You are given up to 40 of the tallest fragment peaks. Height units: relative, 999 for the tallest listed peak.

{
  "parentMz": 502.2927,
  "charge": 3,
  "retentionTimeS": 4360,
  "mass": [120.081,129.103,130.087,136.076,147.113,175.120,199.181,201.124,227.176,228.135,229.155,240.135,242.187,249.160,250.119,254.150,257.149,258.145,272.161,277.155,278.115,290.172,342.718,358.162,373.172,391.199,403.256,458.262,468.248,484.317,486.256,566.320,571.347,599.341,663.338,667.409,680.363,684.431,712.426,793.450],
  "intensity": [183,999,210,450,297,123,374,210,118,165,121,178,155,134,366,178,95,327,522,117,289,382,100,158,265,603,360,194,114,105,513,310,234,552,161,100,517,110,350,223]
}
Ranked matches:
1. ILKEDILNYLE(+14.02)K	90%
Mods: methylation on E11
Calculated monoisotopic mass: 1503.8548 Da
Mass error: +0.9 ppm
Backbone bonds with an ion: 9 of 11
Organism: Homo sapiens
Annotation: 129.103: y1-H2O, 130.087: y1-NH3, 136.076: imm. Y, 147.113: y1, 199.181: a2, 227.176: b2, 228.135: int(LN), 229.155: int(LE(+14.02)-CO), 240.135: int(KE-H2O), 242.187: int(LK), 249.160: int(YL-CO), 250.119: int(NY-CO), 257.149: int(LE(+14.02)), 258.145: int(KE), 272.161: y2-H2O, 277.155: int(YL), 278.115: int(NY), 290.172: y2, 358.162: int(EDI), 373.172: int(KED), 391.199: int(LNY), 403.256: y3, 484.317: b4, 486.256: int(LKED), 566.320: y4, 571.347: a5, 599.341: b5, 663.338: y5-NH3, 680.363: y5, 684.431: a6, 712.426: b6, 793.450: y6

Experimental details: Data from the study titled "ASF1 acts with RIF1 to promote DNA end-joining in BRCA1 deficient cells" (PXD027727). Species sampled: Homo sapiens. Sample conditions: strain: HEK293T; material: cells; genotype: SFB tag knock-in at endogenous RIF1 N-terminus; treatment: bait: SFB-RIF1; extract: soluble fraction, tandem affinity purification. Protease: trypsin. Spectra were acquired by HCD fragmentation; the instrument was Q Exactive HF.